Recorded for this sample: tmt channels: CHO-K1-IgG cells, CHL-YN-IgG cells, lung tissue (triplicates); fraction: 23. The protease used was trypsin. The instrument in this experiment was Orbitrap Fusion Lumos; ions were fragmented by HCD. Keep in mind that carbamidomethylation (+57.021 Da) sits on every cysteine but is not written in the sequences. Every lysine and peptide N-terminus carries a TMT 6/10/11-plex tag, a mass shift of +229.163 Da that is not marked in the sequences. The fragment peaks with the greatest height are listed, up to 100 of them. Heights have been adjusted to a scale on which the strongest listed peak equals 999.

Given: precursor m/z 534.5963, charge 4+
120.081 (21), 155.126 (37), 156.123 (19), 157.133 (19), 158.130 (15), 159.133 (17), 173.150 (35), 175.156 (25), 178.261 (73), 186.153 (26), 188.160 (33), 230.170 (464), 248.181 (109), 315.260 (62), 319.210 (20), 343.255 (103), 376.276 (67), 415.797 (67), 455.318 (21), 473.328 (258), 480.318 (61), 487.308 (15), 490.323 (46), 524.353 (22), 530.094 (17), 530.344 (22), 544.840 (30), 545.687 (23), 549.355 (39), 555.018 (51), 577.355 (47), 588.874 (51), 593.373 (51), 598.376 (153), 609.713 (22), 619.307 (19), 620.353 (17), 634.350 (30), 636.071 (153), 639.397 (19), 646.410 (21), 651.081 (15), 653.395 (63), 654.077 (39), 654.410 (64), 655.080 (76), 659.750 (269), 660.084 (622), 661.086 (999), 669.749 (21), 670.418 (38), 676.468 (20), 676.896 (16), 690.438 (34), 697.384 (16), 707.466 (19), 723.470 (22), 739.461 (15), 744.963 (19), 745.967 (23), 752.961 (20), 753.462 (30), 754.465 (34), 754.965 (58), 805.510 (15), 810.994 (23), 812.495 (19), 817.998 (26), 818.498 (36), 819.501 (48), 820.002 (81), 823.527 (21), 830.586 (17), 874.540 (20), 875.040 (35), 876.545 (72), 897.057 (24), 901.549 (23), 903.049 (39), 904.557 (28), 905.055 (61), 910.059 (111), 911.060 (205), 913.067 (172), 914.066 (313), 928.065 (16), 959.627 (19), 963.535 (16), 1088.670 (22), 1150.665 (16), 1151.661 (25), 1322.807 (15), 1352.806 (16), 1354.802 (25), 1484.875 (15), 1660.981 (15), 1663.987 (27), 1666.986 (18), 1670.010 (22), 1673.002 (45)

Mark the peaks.
y(1) 376.28
y(2) 473.33
y(3) 830.59
y(3)^2 415.80
y(4) 959.63
y(4)^2 480.32
y(5) 1088.67
y(5)^2 544.84
y(6)^2 723.47
y(8)^2 823.53
y(8)^3 549.36
y(9)^2 897.06
y(9)^3 598.38
b(1) 343.26
b(2) 490.32
b(3) 577.36
b(4) 690.44
b(5)^2 524.35
b(6)^2 588.87
b(7)^2 653.40
b(8)^3 555.02
y(2)-18 455.32
a(1) 315.26
parent-18^4 530.09
parent-17^4 530.34
immonium F 120.08
cleaved tag 230.17

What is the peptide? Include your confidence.
LFSLKEEKPK, probability 99%